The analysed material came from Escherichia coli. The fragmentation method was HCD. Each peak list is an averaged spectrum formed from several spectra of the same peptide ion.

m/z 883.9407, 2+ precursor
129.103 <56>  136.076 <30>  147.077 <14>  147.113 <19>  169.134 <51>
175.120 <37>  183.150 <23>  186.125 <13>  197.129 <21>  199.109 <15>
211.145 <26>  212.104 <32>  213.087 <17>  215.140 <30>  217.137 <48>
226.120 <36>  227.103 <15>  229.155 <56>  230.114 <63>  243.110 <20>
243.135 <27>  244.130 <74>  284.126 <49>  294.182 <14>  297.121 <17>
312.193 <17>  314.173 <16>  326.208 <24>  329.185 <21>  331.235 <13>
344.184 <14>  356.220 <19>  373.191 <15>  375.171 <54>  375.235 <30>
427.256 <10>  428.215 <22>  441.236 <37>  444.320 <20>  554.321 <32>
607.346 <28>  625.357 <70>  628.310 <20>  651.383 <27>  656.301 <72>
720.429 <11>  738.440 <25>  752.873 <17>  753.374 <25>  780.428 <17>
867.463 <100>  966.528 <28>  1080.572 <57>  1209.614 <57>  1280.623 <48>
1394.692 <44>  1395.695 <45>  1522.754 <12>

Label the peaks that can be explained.
175.120 y1
375.235 y3
651.383 y5
780.428 y6
867.463 y7
966.528 y8
1080.572 y9
1209.614 y10
1394.692 y12
1522.754 y13
373.191 b3
752.873 y13-18^2+
753.374 y13-17^2+
217.137 a2
136.076 imm Y
1395.695 y12 13C

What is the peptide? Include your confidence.
#1 LMQNAENVSEYLSLR: confident, 99%

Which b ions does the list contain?
b3.

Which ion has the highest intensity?
That's y7 at m/z 867.463, in other words the last 7 residues (SEYLSLR), charge 1+.

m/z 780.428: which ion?
m/z: 780.428 | Ion: y6 | Description: the last 6 residues (EYLSLR), charge 1+